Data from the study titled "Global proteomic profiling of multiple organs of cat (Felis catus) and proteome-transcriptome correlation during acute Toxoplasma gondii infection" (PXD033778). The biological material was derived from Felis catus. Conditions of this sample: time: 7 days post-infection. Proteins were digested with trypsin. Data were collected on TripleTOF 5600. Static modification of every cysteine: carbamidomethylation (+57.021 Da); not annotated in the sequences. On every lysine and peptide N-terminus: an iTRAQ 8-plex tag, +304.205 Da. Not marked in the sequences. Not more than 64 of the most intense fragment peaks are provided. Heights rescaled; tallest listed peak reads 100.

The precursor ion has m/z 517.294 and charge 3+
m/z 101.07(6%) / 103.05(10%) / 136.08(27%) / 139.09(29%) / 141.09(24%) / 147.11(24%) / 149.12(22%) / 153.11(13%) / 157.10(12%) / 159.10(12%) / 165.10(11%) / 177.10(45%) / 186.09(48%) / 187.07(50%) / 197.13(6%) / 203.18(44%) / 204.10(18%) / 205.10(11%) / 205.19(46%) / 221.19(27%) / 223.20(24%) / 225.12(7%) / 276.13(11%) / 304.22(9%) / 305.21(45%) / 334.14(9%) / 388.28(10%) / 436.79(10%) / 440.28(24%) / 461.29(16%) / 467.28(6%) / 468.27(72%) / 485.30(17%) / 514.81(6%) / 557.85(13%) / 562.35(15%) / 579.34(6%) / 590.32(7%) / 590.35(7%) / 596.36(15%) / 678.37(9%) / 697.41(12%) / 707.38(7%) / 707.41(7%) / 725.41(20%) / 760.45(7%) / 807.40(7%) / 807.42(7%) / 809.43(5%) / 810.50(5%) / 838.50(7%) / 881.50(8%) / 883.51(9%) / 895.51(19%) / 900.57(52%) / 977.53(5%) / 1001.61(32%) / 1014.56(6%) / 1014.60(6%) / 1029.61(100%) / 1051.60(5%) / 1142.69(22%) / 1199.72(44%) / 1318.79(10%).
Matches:
* YKELGFQG | 98%
Modified residues: only the fixed ones; Molecular formula: C58[13C]14H112N16[15N]2O19; Monoisotopic mass: 1548.8762 Da; Intensity explained: 44%; Cleavages seen: 6 of 7; Measured neutral mass: 1548.860 Da; Order not fixed by the main ion series: Q7-G8
Labelled peaks:
  204.10 y2
  468.27 b1
  900.57 b2
  1029.61 b3
  1142.69 b4
  1199.72 b5
  186.09 y2-H2O
  187.07 y2-NH3
  440.28 a1
  1001.61 a3
  101.07 imm(Q)
  136.08 imm(Y)
  305.21 intact tag